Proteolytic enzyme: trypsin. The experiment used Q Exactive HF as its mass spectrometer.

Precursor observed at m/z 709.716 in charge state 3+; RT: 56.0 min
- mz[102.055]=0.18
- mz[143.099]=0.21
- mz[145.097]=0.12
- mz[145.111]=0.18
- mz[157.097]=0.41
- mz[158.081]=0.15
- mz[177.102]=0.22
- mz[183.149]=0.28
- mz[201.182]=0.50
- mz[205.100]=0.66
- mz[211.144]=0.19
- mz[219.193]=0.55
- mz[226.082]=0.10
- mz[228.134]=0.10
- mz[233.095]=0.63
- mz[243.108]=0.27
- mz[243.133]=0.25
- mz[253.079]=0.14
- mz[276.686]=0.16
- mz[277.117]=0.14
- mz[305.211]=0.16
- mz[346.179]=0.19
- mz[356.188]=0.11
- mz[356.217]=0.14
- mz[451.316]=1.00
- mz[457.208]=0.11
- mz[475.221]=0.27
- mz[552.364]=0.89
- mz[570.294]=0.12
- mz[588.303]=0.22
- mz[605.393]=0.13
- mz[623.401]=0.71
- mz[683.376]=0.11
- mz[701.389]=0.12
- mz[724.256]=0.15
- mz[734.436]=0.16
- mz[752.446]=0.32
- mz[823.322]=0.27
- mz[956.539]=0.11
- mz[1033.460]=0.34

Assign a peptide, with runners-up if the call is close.
TMLELLNQLDGFEATK(itraq8) - 99%

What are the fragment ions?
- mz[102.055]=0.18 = imm E
- mz[143.099]=0.21 = none
- mz[145.097]=0.12 = none
- mz[145.111]=0.18 = none
- mz[157.097]=0.41 = none
- mz[158.081]=0.15 = none
- mz[177.102]=0.22 = none
- mz[183.149]=0.28 = none
- mz[201.182]=0.50 = none
- mz[205.100]=0.66 = a2
- mz[211.144]=0.19 = none
- mz[219.193]=0.55 = none
- mz[226.082]=0.10 = none
- mz[228.134]=0.10 = internal-LN
- mz[233.095]=0.63 = b2
- mz[243.108]=0.27 = internal-NQ
- mz[243.133]=0.25 = internal-LE
- mz[253.079]=0.14 = none
- mz[276.686]=0.16 = y2²⁺
- mz[277.117]=0.14 = internal-FE
- mz[305.211]=0.16 = cleaved tag
- mz[346.179]=0.19 = b3
- mz[356.188]=0.11 = none
- mz[356.217]=0.14 = internal-LEL
- mz[451.316]=1.00 = y1
- mz[457.208]=0.11 = b4-H2O
- mz[475.221]=0.27 = b4
- mz[552.364]=0.89 = y2
- mz[570.294]=0.12 = b5-H2O
- mz[588.303]=0.22 = b5
- mz[605.393]=0.13 = y3-H2O
- mz[623.401]=0.71 = y3
- mz[683.376]=0.11 = b6-H2O
- mz[701.389]=0.12 = b6
- mz[724.256]=0.15 = none
- mz[734.436]=0.16 = y4-H2O
- mz[752.446]=0.32 = y4
- mz[823.322]=0.27 = none
- mz[956.539]=0.11 = y6
- mz[1033.460]=0.34 = none

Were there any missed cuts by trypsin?
Missed sites: 0.

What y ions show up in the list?
y1, y2, y3, y4 and y6.

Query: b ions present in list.
b2, b3, b4, b5 and b6.

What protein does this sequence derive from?
AAA+ ATPase domain-containing protein (C7M84_003186, A0A3R7MCD0), residues 146 to 161.